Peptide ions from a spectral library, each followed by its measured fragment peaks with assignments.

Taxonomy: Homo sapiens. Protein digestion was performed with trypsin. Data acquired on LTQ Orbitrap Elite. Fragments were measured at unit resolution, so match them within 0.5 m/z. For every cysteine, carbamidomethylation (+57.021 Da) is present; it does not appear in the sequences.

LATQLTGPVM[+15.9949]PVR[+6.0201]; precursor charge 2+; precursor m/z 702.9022
223.08 3
230.02 4
353.16 5
362.23 5
377.25 25 y3
396.23 5 b4-H2O
414.29 7 b4
419.31 9
425.26 13
426.25 5
443.25 11
444.28 5
492.43 6
509.29 12 b5-H2O
510.38 8
524.35 17 y4
527.36 21 b5
538.36 8
550.33 13
551.41 10
556.37 16
593.39 9
602.14 20
610.12 7
610.87 62 y11(2+)
628.41 23 b6
629.48 10 b6+i
662.26 10
667.50 16 b7-H2O
678.43 13
685.26 53
693.28 22
694.09 89 precursor-H2O(2+)
720.46 50 y6
721.45 11 y6+i
776.56 7
777.52 100 y7
778.49 29 y7+i
791.51 10
792.53 4
848.51 52
849.52 23
850.48 7
854.52 8
877.56 7
878.56 91 y8
879.56 31 y8+i
881.59 9 b9
961.61 67
962.65 31
963.61 8
985.65 8
991.64 21 y9
992.66 11 y9+i
1010.76 11
1028.61 16 b10
1029.65 6 b10+i
1042.62 4
1060.64 4
1119.81 3 y10
1147.66 6
1148.65 3
1224.74 9 b12
1225.88 5 b12+i
Conf.: 99%

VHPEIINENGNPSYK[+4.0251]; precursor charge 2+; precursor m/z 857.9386
360.19 4
403.06 3
430.77 3
494.28 3
497.18 3
498.20 11 y4
567.27 3
584.63 3
590.35 3
592.52 3
607.39 8
621.23 6
626.09 4
636.40 4
661.35 5 a6
669.48 6
689.34 10 b6
725.50 7
726.37 11
731.33 9
739.50 36
740.12 80 y13(2+)
764.61 13
794.43 8
808.50 23 y14(2+)
809.59 9
813.86 10
822.28 13
839.42 29
840.42 31
848.61 19
893.86 3
908.64 4
912.64 7
917.30 3
942.08 7
951.74 4
956.80 3
963.70 3
969.04 4
974.29 3
1009.59 3
1025.45 4
1026.54 18 y9
1027.63 10 y9+i
1030.93 5
1090.50 3
1091.35 4
1116.49 3
1123.82 4
1139.47 14 y10
1140.48 8 y10+i
1174.05 3
1217.48 9 b11
1218.61 4 b11+i
1241.78 5
1252.68 8 y11
1253.72 5 y11+i
1460.83 4 y13-H2O
1476.62 7
1477.51 17
1478.70 100 y13
1479.63 68 y13+i
1480.43 6
Conf.: 99%